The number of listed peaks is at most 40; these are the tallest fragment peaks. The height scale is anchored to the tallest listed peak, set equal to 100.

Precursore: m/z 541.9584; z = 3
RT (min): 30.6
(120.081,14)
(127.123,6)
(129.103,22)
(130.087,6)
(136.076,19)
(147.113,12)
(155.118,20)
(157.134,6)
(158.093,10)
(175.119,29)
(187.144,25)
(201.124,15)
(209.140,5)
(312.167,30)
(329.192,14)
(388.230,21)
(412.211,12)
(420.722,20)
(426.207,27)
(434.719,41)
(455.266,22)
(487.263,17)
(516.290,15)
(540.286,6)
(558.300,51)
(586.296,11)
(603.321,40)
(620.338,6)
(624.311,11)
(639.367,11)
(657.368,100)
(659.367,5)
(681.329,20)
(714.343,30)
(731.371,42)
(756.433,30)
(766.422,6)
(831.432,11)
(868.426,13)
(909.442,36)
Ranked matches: {"[Delta:H(2)C(2)]-KLDYGQHVVAGTPGR": "fairly high"}
PTMs: an acetaldehyde adduct on the N-terminus
Calculated monoisotopic mass: 1622.8529 Da
Precursor mass error: +0.3 ppm
Matched intensity: 65%
Protein: Eukaryotic initiation factor 4A-III (EIF4A3, P38919)
Location: 152-166
Measured neutral mass: 1622.853 Da
Order not shown by the fragments: L2-G5, G11-T12, P13-G14
Assignments:
127.123  a1+
136.076  immonium Y
155.118  b1+
158.093  y1-NH3+
175.119  y1+
312.167  y3-NH3+
329.192  y3+
426.207  b7-NH3++
434.719  b7++
487.263  y5+
540.286  y6-H2O+
558.300  y6+
586.296  b5-NH3+
603.321  b5+
639.367  y7-H2O+
657.368  y7+
714.343  b6-NH3+
731.371  b6+
756.433  y8+
868.426  b7+

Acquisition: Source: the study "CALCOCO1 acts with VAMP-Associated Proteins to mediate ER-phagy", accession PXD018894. The specimen is from Homo sapiens. Proteins were cut into peptides with trypsin. MS/MS on Q Exactive, fragmentation by HCD.